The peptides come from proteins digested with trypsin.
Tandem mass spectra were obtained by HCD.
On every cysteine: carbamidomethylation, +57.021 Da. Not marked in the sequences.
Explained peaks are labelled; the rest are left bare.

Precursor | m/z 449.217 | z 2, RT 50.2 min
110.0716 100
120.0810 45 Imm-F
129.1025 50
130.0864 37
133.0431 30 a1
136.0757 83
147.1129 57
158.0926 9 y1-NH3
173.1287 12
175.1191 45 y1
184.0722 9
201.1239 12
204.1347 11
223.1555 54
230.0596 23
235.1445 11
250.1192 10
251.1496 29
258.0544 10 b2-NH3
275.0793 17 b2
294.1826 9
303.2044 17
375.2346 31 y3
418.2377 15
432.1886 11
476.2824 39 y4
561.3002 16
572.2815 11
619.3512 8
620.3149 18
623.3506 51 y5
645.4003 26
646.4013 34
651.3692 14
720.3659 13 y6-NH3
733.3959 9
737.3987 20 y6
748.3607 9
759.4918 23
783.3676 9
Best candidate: CNFTSIR (confident)
PTMs: only the fixed ones; Formula: C37H60N12O12S; Theoretical neutral mass: 896.4174 Da